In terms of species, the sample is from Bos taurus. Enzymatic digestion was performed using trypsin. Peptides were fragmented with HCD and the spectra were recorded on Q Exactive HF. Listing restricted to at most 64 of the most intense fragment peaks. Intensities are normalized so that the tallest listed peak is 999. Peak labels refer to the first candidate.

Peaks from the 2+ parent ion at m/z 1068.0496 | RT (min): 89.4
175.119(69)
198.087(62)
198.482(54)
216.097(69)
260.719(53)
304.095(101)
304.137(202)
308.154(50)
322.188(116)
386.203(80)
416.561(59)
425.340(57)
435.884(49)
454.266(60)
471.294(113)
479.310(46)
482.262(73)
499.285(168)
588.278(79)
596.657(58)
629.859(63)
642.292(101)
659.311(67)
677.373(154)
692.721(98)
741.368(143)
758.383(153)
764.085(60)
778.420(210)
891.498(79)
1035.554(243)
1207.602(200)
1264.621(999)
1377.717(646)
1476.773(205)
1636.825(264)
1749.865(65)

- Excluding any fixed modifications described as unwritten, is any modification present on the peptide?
  Yes, the peptide bears carbamidomethylation on C6.

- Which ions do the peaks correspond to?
  175.119 y1
198.087 internal TN-H2O
216.097 internal TN
322.188 y2
386.203 b4
471.294 a5
482.262 b5-NH3
499.285 b5
642.292 b6-NH3
659.311 b6
677.373 y6
741.368 b7-NH3
758.383 b7
778.420 y7
891.498 y8
1035.554 y10
1207.602 y12
1264.621 y13
1377.717 y14
1476.773 y15
1636.825 y16
1749.865 y17

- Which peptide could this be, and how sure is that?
  1. GITNLC[Carbamidomethyl]VIGGDGSLTGANIFR, confident, 99%

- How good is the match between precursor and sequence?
  Referenced to the computed m/z of 1068.0493, the error is +0.3 ppm.

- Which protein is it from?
  ATP-dependent 6-phosphofructokinase, liver type (PFKL, A1A4J1), residues 109 to 129.